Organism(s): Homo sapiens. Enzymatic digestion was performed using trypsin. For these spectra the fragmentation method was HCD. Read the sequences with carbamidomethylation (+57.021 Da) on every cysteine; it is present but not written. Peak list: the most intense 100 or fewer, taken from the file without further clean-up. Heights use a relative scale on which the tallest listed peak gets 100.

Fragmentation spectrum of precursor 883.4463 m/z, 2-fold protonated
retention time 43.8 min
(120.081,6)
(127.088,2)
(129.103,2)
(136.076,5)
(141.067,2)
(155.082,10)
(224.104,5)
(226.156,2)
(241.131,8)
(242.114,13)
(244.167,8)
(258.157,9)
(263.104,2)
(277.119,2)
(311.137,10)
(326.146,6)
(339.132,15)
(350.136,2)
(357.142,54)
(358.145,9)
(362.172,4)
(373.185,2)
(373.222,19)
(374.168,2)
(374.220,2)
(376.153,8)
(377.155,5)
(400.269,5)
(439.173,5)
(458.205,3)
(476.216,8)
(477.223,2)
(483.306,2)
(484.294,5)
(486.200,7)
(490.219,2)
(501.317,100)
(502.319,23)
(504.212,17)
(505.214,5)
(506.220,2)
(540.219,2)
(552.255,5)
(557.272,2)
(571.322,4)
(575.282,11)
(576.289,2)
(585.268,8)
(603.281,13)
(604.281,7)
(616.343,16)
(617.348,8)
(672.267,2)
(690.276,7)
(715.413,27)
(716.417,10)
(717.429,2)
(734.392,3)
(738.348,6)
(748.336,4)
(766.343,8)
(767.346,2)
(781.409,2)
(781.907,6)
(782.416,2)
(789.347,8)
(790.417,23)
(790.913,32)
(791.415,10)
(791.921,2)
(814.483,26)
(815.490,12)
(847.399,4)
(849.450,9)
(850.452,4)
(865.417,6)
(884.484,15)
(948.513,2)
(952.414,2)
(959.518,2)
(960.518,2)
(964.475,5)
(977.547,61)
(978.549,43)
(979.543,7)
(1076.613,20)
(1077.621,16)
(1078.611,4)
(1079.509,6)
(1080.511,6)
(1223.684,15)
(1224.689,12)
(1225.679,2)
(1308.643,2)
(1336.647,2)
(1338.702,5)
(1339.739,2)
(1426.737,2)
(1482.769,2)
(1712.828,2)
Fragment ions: imm. F 120.081 | int(PG-CO) 127.088 | y1-H2O 129.103 | imm. Y 136.076 | int(PG) 155.082 | int(PGS-H2O) 224.104 | y2-H2O 226.156 | int(PGS) 242.114 | y2 244.167 | int(TR) 258.157 | int(DF) 263.104 | int(SDF) 350.136 | int(N(deam)PGS) 357.142 | int(N(deam)PGS) isotope 358.145 | int(DFV) 362.172 | int(DTR) 373.185 | y3 400.269 | y4-H2O 483.306 | y4-NH3 484.294 | y4 501.317 | y4 isotope 502.319 | int(PGSDF) 504.212 | int(PGSDF) isotope 505.214 | int(PGSDF) 2nd isotope 506.220 | int(PGSDFV) 603.281 | int(PGSDFV) isotope 604.281 | y5 616.343 | y5 isotope 617.348 | b7-H2O 672.267 | b7 690.276 | y6 715.413 | y6 isotope 716.417 | y14-H2O(2+) 781.409 | y14-NH3(2+) 781.907 | y14-NH3(2+) isotope 782.416 | b8 789.347 | y14(2+) 790.417 | y14(2+) isotope 790.913 | y14(2+) 2nd isotope 791.415 | y14(2+) 3rd isotope 791.921 | y7 814.483 | y7 isotope 815.490 | b9 952.414 | y8 977.547 | y8 isotope 978.549 | y9 1076.613 | y9 isotope 1077.621 | y10 1223.684 | y10 isotope 1224.689 | y11 1338.702 | y13 1482.769
Best candidate: AN(deam)PGSDFVYVVDTRPK
Reliability: 99%
Precursor mass error: +5.5 ppm; Matched intensity: 74%; Backbone bonds with an ion: 12 of 15; Protein match: Phosphatidylinositol-3-phosphate phosphatase MTMR7 (MTMR7, Q9Y216); Organism: Homo sapiens; Observed mass: 1764.878 Da; Residues the ladder does not order: A1-N2, G4-S5, P15-K16